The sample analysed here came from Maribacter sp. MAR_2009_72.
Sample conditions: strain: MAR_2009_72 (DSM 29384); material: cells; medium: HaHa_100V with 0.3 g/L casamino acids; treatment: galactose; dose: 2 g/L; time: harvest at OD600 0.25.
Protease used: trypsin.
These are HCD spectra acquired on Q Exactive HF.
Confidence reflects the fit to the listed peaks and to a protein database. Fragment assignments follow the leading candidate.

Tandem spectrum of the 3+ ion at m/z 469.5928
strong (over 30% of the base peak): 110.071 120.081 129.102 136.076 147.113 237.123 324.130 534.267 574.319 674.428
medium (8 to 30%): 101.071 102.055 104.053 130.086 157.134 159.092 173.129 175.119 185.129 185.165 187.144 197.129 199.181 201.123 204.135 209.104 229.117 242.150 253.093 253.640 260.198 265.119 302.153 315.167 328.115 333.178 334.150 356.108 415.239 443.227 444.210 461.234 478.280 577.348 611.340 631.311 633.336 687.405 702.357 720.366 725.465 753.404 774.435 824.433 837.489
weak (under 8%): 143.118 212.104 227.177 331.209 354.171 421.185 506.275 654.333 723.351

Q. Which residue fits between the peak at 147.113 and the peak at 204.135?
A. A residue mass of 57.021, that of glycine (G), matches the observed gap of 57.022.

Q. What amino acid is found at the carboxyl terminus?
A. K (lysine).

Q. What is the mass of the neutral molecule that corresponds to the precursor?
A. 1405.757 Da = 3 × (m/z − 1.00728).

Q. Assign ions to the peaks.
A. y1 +K at 147.113, y2 +G at 204.135, y3 +E at 333.178, y4 +Q at 461.234, y5 +L at 574.319, y6 +L at 687.405, y7 +S at 774.435, b2 +DH at 253.093, b3 +A at 324.130, b4 +P at 421.185, b5 +I at 534.267, b6 +V at 633.336, b7 +S at 720.366, y1-H2O at 129.102, y1-NH3 at 130.086, y3-H2O at 315.167, y4-H2O at 443.227, y4-NH3 at 444.210, b7-H2O at 702.357, a5 at 506.275, Imm-Q at 101.071, Imm-E at 102.055, Imm-H at 110.071

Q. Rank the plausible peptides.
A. DHAPIVSLLQEGK
Estimated probability: 0.99
Other possibilities: none